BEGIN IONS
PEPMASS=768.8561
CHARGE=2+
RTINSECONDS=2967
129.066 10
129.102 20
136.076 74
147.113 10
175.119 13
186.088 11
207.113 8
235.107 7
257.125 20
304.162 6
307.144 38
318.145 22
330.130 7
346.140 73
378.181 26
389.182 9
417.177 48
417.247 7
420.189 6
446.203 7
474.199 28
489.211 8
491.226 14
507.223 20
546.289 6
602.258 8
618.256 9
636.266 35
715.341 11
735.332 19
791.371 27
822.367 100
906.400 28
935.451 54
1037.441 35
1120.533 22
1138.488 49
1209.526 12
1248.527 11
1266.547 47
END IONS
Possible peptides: {"(-17.03)-QAYAGQISVEEAC(+57.02)K": "very strong"}
Chemical formula: C65H101N17O24S; Precursor mass error: +3.3 ppm; Backbone bonds with an ion: 11 of 13; From protein: ABC transporter, solute-binding protein (FUT82_11165, A0A0B7GQD9)
Ions assigned: 129.066 -> int(AG), 129.102 -> y1-H2O, 136.076 -> Y immonium, 147.113 -> y1, 186.088 -> int(GQ), 207.113 -> int(AY-CO), 235.107 -> int(AY), 257.125 -> int(AGQ), 307.144 -> y2, 318.145 -> a3, 330.130 -> int(EEA), 346.140 -> b3, 378.181 -> y3, 389.182 -> a4, 417.177 -> b4, 420.189 -> int(YAGQ), 446.203 -> a5, 474.199 -> b5, 489.211 -> y4-H2O, 507.223 -> y4, 602.258 -> b6, 618.256 -> y5-H2O, 636.266 -> y5, 715.341 -> b7, 735.332 -> y6, 822.367 -> y7, 935.451 -> y8, 1120.533 -> y10
Likely also present: DGVGATMDNMELER, 2+, precursor 769.34. Ions: 175.119 -> y1, 304.162 -> y2, 417.247 -> y3, 546.289 -> y4, 791.371 -> y6, 906.400 -> y7, 1037.441 -> y8, 1138.488 -> y9, 1209.526 -> y10, 1266.547 -> y11

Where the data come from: Experimental condition: organism: Treponema phagedenis; material: cell pellet. Proteins were digested with trypsin. Run on Q Exactive.